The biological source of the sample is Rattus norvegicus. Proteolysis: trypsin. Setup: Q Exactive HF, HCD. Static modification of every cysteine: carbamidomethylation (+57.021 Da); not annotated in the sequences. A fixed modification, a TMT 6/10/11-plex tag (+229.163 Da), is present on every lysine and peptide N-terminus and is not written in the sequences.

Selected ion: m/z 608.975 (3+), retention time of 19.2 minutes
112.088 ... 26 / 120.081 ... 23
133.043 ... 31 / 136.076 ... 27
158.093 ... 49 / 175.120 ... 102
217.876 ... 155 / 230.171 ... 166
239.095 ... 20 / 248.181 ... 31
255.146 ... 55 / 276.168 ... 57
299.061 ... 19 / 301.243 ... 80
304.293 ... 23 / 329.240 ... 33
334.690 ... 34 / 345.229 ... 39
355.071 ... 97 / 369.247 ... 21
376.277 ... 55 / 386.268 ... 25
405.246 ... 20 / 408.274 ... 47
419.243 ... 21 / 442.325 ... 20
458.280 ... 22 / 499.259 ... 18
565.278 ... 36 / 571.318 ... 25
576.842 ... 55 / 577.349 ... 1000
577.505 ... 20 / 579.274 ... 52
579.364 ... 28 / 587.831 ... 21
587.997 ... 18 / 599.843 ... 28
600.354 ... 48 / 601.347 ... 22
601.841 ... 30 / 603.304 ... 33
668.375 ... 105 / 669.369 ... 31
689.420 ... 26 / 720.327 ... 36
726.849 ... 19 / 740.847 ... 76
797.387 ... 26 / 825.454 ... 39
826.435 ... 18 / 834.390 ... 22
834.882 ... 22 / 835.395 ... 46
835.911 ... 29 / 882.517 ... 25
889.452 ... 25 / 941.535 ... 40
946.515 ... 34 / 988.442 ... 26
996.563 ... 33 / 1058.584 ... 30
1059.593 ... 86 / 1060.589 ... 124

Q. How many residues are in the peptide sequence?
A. Peptide length = 13 residues.

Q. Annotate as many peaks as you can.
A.
  175.12 y1
  345.23 y3
  571.32 y5
  668.38 y6
  334.69 y6++
  988.44 y8
  720.33 y12++
  386.27 b1
  419.24 b5++
  499.26 b6++
  579.27 b7++
  740.85 b10++
  797.39 b11++
  158.09 y1-NH3
  603.30 prec-NH3+++
  112.09 imm R-NH3
  133.04 imm C(cam)
  230.17 whole tag

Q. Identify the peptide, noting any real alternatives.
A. RPPQECCPPELGR
How sure: 99%